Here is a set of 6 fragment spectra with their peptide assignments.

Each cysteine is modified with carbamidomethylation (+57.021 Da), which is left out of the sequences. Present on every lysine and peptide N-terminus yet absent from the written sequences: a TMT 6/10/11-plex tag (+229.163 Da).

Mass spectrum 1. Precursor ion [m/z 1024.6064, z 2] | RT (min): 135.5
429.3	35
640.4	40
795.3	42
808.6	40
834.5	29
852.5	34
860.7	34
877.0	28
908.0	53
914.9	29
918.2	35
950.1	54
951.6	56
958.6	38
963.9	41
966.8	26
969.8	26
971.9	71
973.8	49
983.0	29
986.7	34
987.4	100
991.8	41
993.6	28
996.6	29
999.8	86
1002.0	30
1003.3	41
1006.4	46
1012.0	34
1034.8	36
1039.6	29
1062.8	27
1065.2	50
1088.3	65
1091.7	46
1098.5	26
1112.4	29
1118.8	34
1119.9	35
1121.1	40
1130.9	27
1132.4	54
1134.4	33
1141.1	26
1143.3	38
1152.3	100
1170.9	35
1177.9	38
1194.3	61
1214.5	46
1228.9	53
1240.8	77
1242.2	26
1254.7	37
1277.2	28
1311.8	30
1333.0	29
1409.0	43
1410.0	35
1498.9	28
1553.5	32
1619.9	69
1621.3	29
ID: QAPNPAPVALQLWGK [secure, 99%]
Error: -0.1 ppm; Source protein: SH3 domain-binding protein 4 (SH3BP4, Q9P0V3); Organism: Homo sapiens
Peak identities:
429.3	35	b2
640.4	40	b4
795.3	42	n/a
808.6	40	b6
834.5	29	n/a
852.5	34	n/a
860.7	34	y5
877.0	28	n/a
908.0	53	n/a
914.9	29	n/a
918.2	35	n/a
950.1	54	n/a
951.6	56	n/a
958.6	38	n/a
963.9	41	n/a
966.8	26	n/a
969.8	26	n/a
971.9	71	n/a
973.8	49	y6
983.0	29	n/a
986.7	34	n/a
987.4	100	n/a
991.8	41	n/a
993.6	28	n/a
996.6	29	n/a
999.8	86	n/a
1002.0	30	n/a
1003.3	41	n/a
1006.4	46	n/a
1012.0	34	n/a
1034.8	36	n/a
1039.6	29	n/a
1062.8	27	n/a
1065.2	50	n/a
1088.3	65	n/a
1091.7	46	n/a
1098.5	26	n/a
1112.4	29	n/a
1118.8	34	n/a
1119.9	35	n/a
1121.1	40	n/a
1130.9	27	n/a
1132.4	54	n/a
1134.4	33	n/a
1141.1	26	n/a
1143.3	38	n/a
1152.3	100	n/a
1170.9	35	n/a
1177.9	38	n/a
1194.3	61	n/a
1214.5	46	n/a
1228.9	53	n/a
1240.8	77	y9
1242.2	26	n/a
1254.7	37	n/a
1277.2	28	n/a
1311.8	30	y10
1333.0	29	n/a
1409.0	43	y11
1410.0	35	y11 M+1
1498.9	28	n/a
1553.5	32	n/a
1619.9	69	y13
1621.3	29	n/a

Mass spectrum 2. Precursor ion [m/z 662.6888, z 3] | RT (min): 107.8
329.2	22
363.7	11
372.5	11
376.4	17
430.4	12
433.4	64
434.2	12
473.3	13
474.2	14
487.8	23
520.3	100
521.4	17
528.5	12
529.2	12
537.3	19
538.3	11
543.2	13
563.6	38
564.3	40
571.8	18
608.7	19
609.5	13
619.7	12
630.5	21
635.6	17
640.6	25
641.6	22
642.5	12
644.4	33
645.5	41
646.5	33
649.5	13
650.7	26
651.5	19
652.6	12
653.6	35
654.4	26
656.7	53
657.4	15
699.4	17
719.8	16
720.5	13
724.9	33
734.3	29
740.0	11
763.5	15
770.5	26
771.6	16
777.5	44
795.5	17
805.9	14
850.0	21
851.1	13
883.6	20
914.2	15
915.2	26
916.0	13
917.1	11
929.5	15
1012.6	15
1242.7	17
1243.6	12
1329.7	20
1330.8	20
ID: ANLIELEDDSHSGK [secure, 99%]
Error: -1.3 ppm; Source protein: Kinase D-interacting substrate of 220 kDa (KIDINS220, Q9ULH0); Organism: Homo sapiens
Peak identities:
329.2	22	n/a
363.7	11	n/a
372.5	11	n/a
376.4	17	y1
430.4	12	y6^2
433.4	64	y2
434.2	12	y2 M+1
473.3	13	n/a
474.2	14	n/a
487.8	23	y7^2
520.3	100	y3
521.4	17	y3 M+1
528.5	12	b3
529.2	12	n/a
537.3	19	n/a
538.3	11	n/a
543.2	13	n/a
563.6	38	n/a
564.3	40	b8^2
571.8	18	n/a
608.7	19	y9^2
609.5	13	n/a
619.7	12	n/a
630.5	21	n/a
635.6	17	n/a
640.6	25	n/a
641.6	22	n/a
642.5	12	n/a
644.4	33	n/a
645.5	41	n/a
646.5	33	n/a
649.5	13	n/a
650.7	26	n/a
651.5	19	n/a
652.6	12	n/a
653.6	35	n/a
654.4	26	n/a
656.7	53	precursor-18^3
657.4	15	y4
699.4	17	n/a
719.8	16	n/a
720.5	13	n/a
724.9	33	b11-18^2
734.3	29	n/a
740.0	11	n/a
763.5	15	n/a
770.5	26	b5
771.6	16	b5 M+1
777.5	44	b12^2
795.5	17	n/a
805.9	14	b13^2
850.0	21	n/a
851.1	13	n/a
883.6	20	b6
914.2	15	n/a
915.2	26	n/a
916.0	13	n/a
917.1	11	n/a
929.5	15	n/a
1012.6	15	b7
1242.7	17	b9
1243.6	12	b9 M+1
1329.7	20	b10
1330.8	20	b10 M+1

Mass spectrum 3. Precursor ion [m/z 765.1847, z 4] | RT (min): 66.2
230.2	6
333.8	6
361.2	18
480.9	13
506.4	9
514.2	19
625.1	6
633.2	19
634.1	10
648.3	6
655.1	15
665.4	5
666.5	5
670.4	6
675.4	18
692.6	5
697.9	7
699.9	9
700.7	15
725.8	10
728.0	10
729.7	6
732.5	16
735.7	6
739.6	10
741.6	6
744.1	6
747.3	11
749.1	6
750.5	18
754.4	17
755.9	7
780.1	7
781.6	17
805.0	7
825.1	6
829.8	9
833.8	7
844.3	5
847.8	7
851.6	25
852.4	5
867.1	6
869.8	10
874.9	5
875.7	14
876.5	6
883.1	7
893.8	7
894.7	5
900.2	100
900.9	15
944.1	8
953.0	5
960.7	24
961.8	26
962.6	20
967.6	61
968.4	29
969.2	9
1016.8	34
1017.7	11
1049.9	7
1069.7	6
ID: MPGGPKPGGGPGLSTPGGHPKPPHR [secure, 99%]
Error: +1.1 ppm; Source protein: Splicing factor, proline- and glutamine-rich (SFPQ, P23246); Organism: Homo sapiens
Peak identities:
230.2	6	n/a
333.8	6	n/a
361.2	18	b1
480.9	13	y6^2
506.4	9	y4
514.2	19	n/a
625.1	6	n/a
633.2	19	n/a
634.1	10	n/a
648.3	6	n/a
655.1	15	y10^2
665.4	5	n/a
666.5	5	n/a
670.4	6	n/a
675.4	18	n/a
692.6	5	n/a
697.9	7	n/a
699.9	9	n/a
700.7	15	n/a
725.8	10	n/a
728.0	10	n/a
729.7	6	n/a
732.5	16	b20^3
735.7	6	n/a
739.6	10	n/a
741.6	6	n/a
744.1	6	n/a
747.3	11	n/a
749.1	6	y12^2
750.5	18	n/a
754.4	17	n/a
755.9	7	n/a
780.1	7	n/a
781.6	17	b13^2
805.0	7	n/a
825.1	6	n/a
829.8	9	y21^3
833.8	7	n/a
844.3	5	n/a
847.8	7	n/a
851.6	25	b21^3
852.4	5	n/a
867.1	6	n/a
869.8	10	n/a
874.9	5	n/a
875.7	14	b15^2
876.5	6	n/a
883.1	7	n/a
893.8	7	n/a
894.7	5	n/a
900.2	100	y24^3
900.9	15	n/a
944.1	8	n/a
953.0	5	n/a
960.7	24	y6
961.8	26	n/a
962.6	20	n/a
967.6	61	y18^2
968.4	29	n/a
969.2	9	n/a
1016.8	34	y19^2
1017.7	11	n/a
1049.9	7	n/a
1069.7	6	n/a

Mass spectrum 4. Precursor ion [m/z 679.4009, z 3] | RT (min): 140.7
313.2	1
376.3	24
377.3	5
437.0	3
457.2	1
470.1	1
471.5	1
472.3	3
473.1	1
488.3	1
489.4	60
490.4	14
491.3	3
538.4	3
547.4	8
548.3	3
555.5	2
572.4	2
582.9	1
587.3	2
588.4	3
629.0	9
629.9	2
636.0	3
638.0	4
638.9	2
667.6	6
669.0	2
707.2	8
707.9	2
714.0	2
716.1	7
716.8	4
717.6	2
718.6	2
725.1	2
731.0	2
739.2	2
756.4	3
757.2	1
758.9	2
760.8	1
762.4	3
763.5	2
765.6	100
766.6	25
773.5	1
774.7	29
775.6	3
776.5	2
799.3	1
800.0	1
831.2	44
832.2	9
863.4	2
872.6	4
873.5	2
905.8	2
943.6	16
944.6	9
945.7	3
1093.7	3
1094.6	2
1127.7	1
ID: LAVMEVAPSFSSVLK [secure, 99%]
Error: +0.8 ppm; Source protein: Myosin light chain kinase, smooth muscle (MYLK, Q15746); Organism: Homo sapiens
Peak identities:
313.2	1	n/a
376.3	24	y1
377.3	5	y1 M+1
437.0	3	n/a
457.2	1	n/a
470.1	1	n/a
471.5	1	n/a
472.3	3	n/a
473.1	1	n/a
488.3	1	n/a
489.4	60	y2
490.4	14	y2 M+1
491.3	3	n/a
538.4	3	y8-18^2
547.4	8	y8^2
548.3	3	n/a
555.5	2	b9-18^2
572.4	2	n/a
582.9	1	n/a
587.3	2	n/a
588.4	3	y3
629.0	9	b10-18^2
629.9	2	n/a
636.0	3	n/a
638.0	4	b10^2
638.9	2	n/a
667.6	6	n/a
669.0	2	n/a
707.2	8	n/a
707.9	2	n/a
714.0	2	n/a
716.1	7	b12-18^2
716.8	4	n/a
717.6	2	n/a
718.6	2	n/a
725.1	2	b12^2
731.0	2	n/a
739.2	2	n/a
756.4	3	n/a
757.2	1	n/a
758.9	2	n/a
760.8	1	n/a
762.4	3	n/a
763.5	2	n/a
765.6	100	b13-18^2
766.6	25	n/a
773.5	1	n/a
774.7	29	b13^2
775.6	3	n/a
776.5	2	n/a
799.3	1	n/a
800.0	1	n/a
831.2	44	b14^2
832.2	9	n/a
863.4	2	n/a
872.6	4	b6
873.5	2	b6 M+1
905.8	2	n/a
943.6	16	b7
944.6	9	b7 M+1
945.7	3	n/a
1093.7	3	y8
1094.6	2	y8 M+1
1127.7	1	b9

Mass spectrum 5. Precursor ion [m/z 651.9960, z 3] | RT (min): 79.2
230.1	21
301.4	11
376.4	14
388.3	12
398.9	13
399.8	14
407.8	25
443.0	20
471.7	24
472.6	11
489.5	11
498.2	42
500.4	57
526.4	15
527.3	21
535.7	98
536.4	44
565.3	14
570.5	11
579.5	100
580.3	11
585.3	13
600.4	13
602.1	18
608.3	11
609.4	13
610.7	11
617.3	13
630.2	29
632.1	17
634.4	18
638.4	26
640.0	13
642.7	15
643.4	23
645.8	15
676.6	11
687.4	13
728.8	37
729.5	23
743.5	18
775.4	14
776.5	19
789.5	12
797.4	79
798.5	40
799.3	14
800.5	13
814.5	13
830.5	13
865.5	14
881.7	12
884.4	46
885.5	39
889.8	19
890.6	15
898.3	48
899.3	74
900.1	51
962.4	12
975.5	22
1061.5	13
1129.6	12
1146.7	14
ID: LEAAEAAGGASPDSPPER [probable, 90%]
Error: +1.0 ppm; Source protein: Voltage-dependent calcium channel beta subunit-associated regulatory protein (CBARP, Q8N350); Organism: Homo sapiens
Peak identities:
230.1	21	n/a
301.4	11	n/a
376.4	14	n/a
388.3	12	n/a
398.9	13	n/a
399.8	14	n/a
407.8	25	n/a
443.0	20	n/a
471.7	24	n/a
472.6	11	n/a
489.5	11	n/a
498.2	42	y4
500.4	57	b9^2
526.4	15	n/a
527.3	21	n/a
535.7	98	y11^2 or b10^2
536.4	44	n/a
565.3	14	n/a
570.5	11	b11-18^2 or y12^2
579.5	100	b11^2
580.3	11	n/a
585.3	13	y5
600.4	13	n/a
602.1	18	n/a
608.3	11	n/a
609.4	13	n/a
610.7	11	n/a
617.3	13	n/a
630.2	29	n/a
632.1	17	n/a
634.4	18	n/a
638.4	26	n/a
640.0	13	n/a
642.7	15	n/a
643.4	23	n/a
645.8	15	n/a
676.6	11	b13-18^2
687.4	13	n/a
728.8	37	b14^2
729.5	23	n/a
743.5	18	b5
775.4	14	n/a
776.5	19	n/a
789.5	12	n/a
797.4	79	y7
798.5	40	y7 M+1
799.3	14	n/a
800.5	13	n/a
814.5	13	b6
830.5	13	n/a
865.5	14	n/a
881.7	12	b17-18^2
884.4	46	y8
885.5	39	n/a
889.8	19	n/a
890.6	15	n/a
898.3	48	n/a
899.3	74	n/a
900.1	51	n/a
962.4	12	n/a
975.5	22	n/a
1061.5	13	n/a
1129.6	12	n/a
1146.7	14	n/a

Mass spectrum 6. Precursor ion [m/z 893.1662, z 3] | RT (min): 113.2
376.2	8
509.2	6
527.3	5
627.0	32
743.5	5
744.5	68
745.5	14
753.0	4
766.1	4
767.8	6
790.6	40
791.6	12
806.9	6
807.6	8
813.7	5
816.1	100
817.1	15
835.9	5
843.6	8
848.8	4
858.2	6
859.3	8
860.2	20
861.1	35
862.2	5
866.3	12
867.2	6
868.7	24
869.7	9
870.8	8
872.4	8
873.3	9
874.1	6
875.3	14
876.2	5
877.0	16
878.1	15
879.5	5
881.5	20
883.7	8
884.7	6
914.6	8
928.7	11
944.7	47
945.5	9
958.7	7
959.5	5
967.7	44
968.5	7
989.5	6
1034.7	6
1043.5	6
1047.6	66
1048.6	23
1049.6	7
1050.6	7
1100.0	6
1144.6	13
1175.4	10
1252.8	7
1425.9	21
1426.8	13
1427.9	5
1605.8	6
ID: VPPAPVPCPPPSPGPSAVPSSPK [probable, 90%]
Error: +2.0 ppm; Source protein: BAG family molecular chaperone regulator 3 (BAG3, O95817); Organism: Homo sapiens
Peak identities:
376.2	8	y1
509.2	6	n/a
527.3	5	n/a
627.0	32	y11^2
743.5	5	n/a
744.5	68	y5
745.5	14	y5 M+1
753.0	4	b13-18^2
766.1	4	n/a
767.8	6	n/a
790.6	40	b6 or b14^2
791.6	12	n/a
806.9	6	n/a
807.6	8	n/a
813.7	5	n/a
816.1	100	y15^2
817.1	15	n/a
835.9	5	n/a
843.6	8	y6
848.8	4	n/a
858.2	6	n/a
859.3	8	n/a
860.2	20	n/a
861.1	35	n/a
862.2	5	n/a
866.3	12	n/a
867.2	6	n/a
868.7	24	n/a
869.7	9	n/a
870.8	8	n/a
872.4	8	n/a
873.3	9	n/a
874.1	6	n/a
875.3	14	n/a
876.2	5	n/a
877.0	16	n/a
878.1	15	n/a
879.5	5	n/a
881.5	20	n/a
883.7	8	n/a
884.7	6	n/a
914.6	8	y7
928.7	11	n/a
944.7	47	y17^2
945.5	9	n/a
958.7	7	b18-18^2
959.5	5	n/a
967.7	44	b18^2
968.5	7	n/a
989.5	6	n/a
1034.7	6	n/a
1043.5	6	n/a
1047.6	66	b8
1048.6	23	b8 M+1
1049.6	7	n/a
1050.6	7	n/a
1100.0	6	n/a
1144.6	13	b9
1175.4	10	y22^2
1252.8	7	y11
1425.9	21	b12
1426.8	13	b12 M+1
1427.9	5	n/a
1605.8	6	n/a

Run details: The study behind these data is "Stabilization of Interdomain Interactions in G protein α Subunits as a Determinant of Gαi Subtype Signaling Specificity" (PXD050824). The analysed material came from Homo sapiens. Protease for the digest: trypsin. Spectra were acquired by CID fragmentation; the instrument was Orbitrap Fusion. The fragment scans are low resolution (about ±0.5 m/z).